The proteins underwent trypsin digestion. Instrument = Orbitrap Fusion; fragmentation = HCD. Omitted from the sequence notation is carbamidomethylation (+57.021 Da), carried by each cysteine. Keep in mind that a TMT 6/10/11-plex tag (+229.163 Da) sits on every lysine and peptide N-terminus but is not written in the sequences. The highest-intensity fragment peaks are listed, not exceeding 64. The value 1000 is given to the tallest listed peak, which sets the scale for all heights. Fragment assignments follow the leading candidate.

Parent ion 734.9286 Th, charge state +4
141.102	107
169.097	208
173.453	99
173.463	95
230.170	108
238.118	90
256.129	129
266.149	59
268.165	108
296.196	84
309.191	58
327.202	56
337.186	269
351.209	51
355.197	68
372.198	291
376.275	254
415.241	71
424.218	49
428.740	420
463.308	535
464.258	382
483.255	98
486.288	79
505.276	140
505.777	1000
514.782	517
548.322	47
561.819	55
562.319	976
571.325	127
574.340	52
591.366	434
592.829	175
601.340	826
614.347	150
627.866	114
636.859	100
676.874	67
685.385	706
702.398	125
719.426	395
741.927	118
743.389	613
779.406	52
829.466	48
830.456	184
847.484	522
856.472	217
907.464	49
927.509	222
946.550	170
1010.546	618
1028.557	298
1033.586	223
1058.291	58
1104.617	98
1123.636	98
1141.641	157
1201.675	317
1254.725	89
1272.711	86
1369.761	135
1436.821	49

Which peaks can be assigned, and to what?
376.275 → y1 +K
463.308 → y2 +S
591.366 → y3 +Q
719.426 → y4 +Q
847.484 → y5 +Q
946.550 → y6 +V
1033.586 → y7 +S
1104.617 → y8 +A
1201.675 → y9 +P
601.340 → y9++
1272.711 → y10 +A
636.859 → y10++
1369.761 → y11 +P
685.385 → y11++
741.927 → y12++ +L
486.288 → b3 +NAA
614.347 → b4 +Q
743.389 → b5 +E
856.472 → b6 +L
927.509 → b7 +A
1028.557 → b8 +T
1141.641 → b9 +L
1254.725 → b10 +L
574.340 → y3-NH3
702.398 → y4-NH3
351.209 → y4-H2O++
829.466 → y5-H2O
830.456 → y5-NH3
415.241 → y5-H2O++
592.829 → y9-NH3++
676.874 → y11-NH3++
1010.546 → b8-H2O
1123.636 → b9-H2O
1436.821 → b12-H2O
141.102 → PA-CO internal
169.097 → PA internal
238.118 → PAS-H2O internal
256.129 → PAS internal
266.149 → PAP internal
337.186 → PAPA internal
355.197 → PASV internal
424.218 → PAPAS internal
483.255 → PASVQ internal
230.170 → intact tag

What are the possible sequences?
{"NAAQELATLLLSLPAPASVQQQSK": "99%"}

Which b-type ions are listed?
b3, b4, b5, b6, b7, b8, b9 and b10.

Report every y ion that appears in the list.
y1, y2, y3, y4, y5, y6, y7, y8, y9, y10, y11 and y12.

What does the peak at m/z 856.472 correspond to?
The annotation at m/z 856.472 is b6, which stands for the first 6 residues (NAAQEL), charge 1+.

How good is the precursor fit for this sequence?
The m/z calculates to 734.9260, so the error is +3.6 ppm.